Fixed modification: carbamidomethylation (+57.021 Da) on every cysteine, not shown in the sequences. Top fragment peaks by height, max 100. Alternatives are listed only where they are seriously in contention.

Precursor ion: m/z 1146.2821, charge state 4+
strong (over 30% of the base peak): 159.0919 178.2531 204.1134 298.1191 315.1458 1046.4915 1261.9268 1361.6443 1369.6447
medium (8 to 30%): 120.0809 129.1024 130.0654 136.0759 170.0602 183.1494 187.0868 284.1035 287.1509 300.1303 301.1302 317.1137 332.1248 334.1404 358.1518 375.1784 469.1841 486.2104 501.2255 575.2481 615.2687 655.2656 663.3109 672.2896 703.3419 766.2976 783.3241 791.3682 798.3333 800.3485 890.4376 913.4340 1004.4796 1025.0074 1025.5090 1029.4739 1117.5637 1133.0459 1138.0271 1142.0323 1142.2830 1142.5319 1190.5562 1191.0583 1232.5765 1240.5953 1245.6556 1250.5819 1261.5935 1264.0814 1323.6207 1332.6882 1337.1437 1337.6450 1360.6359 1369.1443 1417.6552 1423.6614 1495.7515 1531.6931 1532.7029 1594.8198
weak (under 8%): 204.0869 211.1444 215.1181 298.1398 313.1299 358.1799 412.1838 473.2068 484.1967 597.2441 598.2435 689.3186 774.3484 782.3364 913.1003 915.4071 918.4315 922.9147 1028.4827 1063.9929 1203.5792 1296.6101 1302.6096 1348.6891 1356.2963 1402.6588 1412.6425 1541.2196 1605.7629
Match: WQWNGQPAENYKNTQPIM(ox)NTN(deam)GSYFVYSKLNVQKSNWE as its M+1 isotope
Estimated probability: 0.85
Theoretical neutral mass: 4580.1132 Da; Matched intensity: 49%; Observed mass: 4581.099 Da (M+1 peak); Stretches of unproven order: W1-Q2, P7-I17, M18-N19, T20-N21, G22-F25, K34-N36, W37-E38
Interpreted peaks:
| m/z | ion |
|---|---|
| 334.1404 | y2 |
| 663.3109 | y5 |
| 791.3682 | y6 |
| 890.4376 | y7 |
| 1004.4796 | y8 |
| 1117.5637 | y9 |
| 1245.6556 | y10 |
| 1332.6882 | y11 |
| 1495.7515 | y12 |
| 1594.8198 | y13 |
| 1025.0074 | y17^2 |
| 1133.0459 | y19^2 |
| 315.1458 | b2 |
| 501.2255 | b3 |
| 615.2687 | b4 |
| 672.2896 | b5 |
| 800.3485 | b6 |
| 1028.4827 | b17^2 |
| 774.3484 | y6-17 |
| 298.1191 | b2-17 |
| 484.1967 | b3-17 |
| 598.2435 | b4-17 |
| 655.2656 | b5-17 |
| 782.3364 | b6-18 |
| 783.3241 | b6-17 |
| 287.1509 | a2 |
| 183.1494 | PI-28 internal |
| 211.1444 | PI internal |
| 298.1398 | PAE internal |
| 300.1303 | NGQ internal |
| 301.1302 | WN internal |
| 358.1518 | WNG internal |
| 358.1799 | PIM(ox) internal |
| 412.1838 | PAEN internal |
| 486.2104 | QWNG internal |
| 575.2481 | PAENY internal |
| 703.3419 | PAENYK internal |
| 120.0809 | immonium F |
| 136.0759 | immonium Y |
| 159.0919 | immonium W |
| 1025.5090 | y17^2 M+1 |

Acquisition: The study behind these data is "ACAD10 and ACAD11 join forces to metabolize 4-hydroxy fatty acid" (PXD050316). The sample is from Homo sapiens. Conditions of this sample: material: cell lysate affinity pull-down; extract: anti-HA pull-down. The proteins were cleaved with Glu-C. The instrument was Orbitrap Fusion Lumos, and the fragmentation method was HCD.